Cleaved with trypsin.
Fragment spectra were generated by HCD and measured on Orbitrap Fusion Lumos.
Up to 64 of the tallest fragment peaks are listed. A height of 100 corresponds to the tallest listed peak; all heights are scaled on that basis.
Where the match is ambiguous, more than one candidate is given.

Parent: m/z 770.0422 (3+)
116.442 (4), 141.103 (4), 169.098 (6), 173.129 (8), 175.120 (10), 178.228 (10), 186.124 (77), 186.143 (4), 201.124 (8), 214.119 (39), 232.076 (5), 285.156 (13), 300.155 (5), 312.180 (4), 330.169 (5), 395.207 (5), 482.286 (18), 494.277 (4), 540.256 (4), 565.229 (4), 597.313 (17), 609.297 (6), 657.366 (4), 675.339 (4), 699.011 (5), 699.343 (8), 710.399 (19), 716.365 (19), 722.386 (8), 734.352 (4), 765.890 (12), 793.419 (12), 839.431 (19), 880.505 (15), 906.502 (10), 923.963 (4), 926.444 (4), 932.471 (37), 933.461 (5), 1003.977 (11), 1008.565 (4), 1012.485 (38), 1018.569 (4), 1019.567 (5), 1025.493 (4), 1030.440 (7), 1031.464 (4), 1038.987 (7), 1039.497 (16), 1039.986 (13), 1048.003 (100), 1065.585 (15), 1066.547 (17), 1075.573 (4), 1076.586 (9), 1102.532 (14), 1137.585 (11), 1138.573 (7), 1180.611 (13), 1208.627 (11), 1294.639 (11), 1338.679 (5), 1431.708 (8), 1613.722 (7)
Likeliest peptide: NVAC[Carbamidomethyl]WFVHNN[Deamidated]GQGLIDGIHR
ID confidence: very strong
Precursor mass error: +3.5 ppm
Explained intensity: 65%
Bond coverage: 15 of 19
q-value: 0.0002
Labelled peaks:
1048.003  y18++
186.124  a2+
214.119  b2+
1012.485  y17++
932.471  y16++
710.399  y6+
839.431  y15++
716.365  y13++
482.286  y4+
597.313  y5+
1039.497  y18-NH3++
1065.585  y10+
880.505  y8+
285.156  b3+
1180.611  y11+
765.890  y14++
1003.977  y17-NH3++
175.120  y1+
1431.708  y13+
232.076  int(AC[Carbamidomethyl])
312.180  y2+
923.963  y16-NH3++
1008.565  y9+
565.229  int(AC[Carbamidomethyl]WF)